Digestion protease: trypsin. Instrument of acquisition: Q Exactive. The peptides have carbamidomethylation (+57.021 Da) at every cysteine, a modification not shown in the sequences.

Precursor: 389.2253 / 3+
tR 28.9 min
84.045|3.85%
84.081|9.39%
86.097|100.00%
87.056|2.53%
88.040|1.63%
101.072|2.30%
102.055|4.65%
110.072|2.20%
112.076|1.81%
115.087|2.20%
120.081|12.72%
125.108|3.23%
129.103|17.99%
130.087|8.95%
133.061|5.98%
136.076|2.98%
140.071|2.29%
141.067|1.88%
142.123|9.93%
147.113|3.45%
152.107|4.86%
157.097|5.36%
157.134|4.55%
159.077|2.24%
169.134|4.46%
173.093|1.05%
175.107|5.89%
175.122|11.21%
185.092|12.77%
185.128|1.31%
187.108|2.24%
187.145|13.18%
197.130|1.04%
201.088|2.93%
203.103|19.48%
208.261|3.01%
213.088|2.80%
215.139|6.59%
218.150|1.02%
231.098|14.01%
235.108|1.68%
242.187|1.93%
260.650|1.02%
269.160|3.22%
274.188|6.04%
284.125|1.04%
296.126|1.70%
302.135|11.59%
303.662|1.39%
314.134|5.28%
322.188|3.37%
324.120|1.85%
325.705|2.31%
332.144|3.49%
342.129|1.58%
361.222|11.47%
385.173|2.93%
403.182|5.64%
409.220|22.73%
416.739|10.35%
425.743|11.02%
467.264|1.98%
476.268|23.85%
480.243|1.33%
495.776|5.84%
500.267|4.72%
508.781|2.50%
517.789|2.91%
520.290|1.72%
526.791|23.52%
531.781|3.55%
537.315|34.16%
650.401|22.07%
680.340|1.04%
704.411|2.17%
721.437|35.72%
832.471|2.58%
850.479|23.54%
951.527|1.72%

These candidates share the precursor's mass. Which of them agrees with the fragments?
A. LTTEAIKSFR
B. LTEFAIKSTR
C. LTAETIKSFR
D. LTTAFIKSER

It is A, LTTEAIKSFR. b and y ions matched in the spectrum: 14 for A, 5 for B, 11 for C and 7 for D.

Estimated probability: 0.99
Matched peaks: immonium E-H2O (84.045), immonium K-NH3 (84.081), immonium L/I (86.097), immonium E (102.055), immonium F (120.081), internal AI-CO (157.134), internal EA-CO (173.093), internal TT-CO (175.107), internal TT-H2O (185.092), internal AI (185.128), a2+ (187.145), b2-H2O+ (197.130), internal EA (201.088), internal TT (203.103), internal TE-H2O (213.088), b2+ (215.139), internal TE (231.098), internal SF (235.108), internal IK (242.187), y4-NH3++ (260.650), y4++ (269.160), internal TEA-H2O (284.125), internal TEA (302.135), internal TTE-H2O (314.134), y2+ (322.188), y5++ (325.705), internal TTE (332.144), y6++ (361.222), internal TTEA (403.182), y3+ (409.220), y7-H2O++ (416.739), y7++ (425.743), y8-H2O++ (467.264), y8++ (476.268), y9-H2O++ (517.789), y4-NH3+ (520.290), y9++ (526.791), y4+ (537.315), y5+ (650.401), y6-NH3+ (704.411), y6+ (721.437), y7-H2O+ (832.471), y7+ (850.479), y8+ (951.527)